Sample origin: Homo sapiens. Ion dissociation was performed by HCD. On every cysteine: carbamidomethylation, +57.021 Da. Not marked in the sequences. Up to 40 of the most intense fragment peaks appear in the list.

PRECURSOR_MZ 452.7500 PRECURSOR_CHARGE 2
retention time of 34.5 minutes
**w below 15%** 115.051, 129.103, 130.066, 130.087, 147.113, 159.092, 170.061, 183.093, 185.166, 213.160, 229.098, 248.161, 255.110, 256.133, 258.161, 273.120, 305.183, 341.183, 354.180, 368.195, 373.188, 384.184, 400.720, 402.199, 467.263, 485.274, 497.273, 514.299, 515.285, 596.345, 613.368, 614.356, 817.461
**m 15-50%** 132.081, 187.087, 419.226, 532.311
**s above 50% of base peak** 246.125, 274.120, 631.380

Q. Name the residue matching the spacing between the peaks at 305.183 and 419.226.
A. The interval measures 114.043 and matches asparagine (N), residue mass 114.043.

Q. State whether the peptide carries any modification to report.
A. No reportable modification.

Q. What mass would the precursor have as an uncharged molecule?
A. 903.485 Da, found by subtracting 1.00728 from the m/z and multiplying the difference by 2.

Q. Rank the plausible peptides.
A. SWVLNGTK - confident, 99%

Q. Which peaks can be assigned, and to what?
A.
147.113 → y1+
248.161 → y2+
305.183 → y3+
419.226 → y4+
532.311 → y5+
631.380 → y6+
817.461 → y7+
274.120 → b2+
373.188 → b3+
129.103 → y1-H2O+
130.087 → y1-NH3+
402.199 → y4-NH3+
514.299 → y5-H2O+
515.285 → y5-NH3+
613.368 → y6-H2O+
614.356 → y6-NH3+
400.720 → y7-NH3++
246.125 → a2+
185.166 → internal VL-CO
213.160 → internal VL
255.110 → internal NGT-H2O
273.120 → internal NGT
159.092 → imm W

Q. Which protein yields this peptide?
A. Short-chain specific acyl-CoA dehydrogenase, mitochondrial (ACADS, P16219), residues 176 to 183.

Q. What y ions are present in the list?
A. y1, y2, y3, y4, y5, y6 and y7.

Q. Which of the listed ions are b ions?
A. b2 and b3.

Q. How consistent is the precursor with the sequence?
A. A theoretical m/z of 452.7480 puts the error at +4.5 ppm.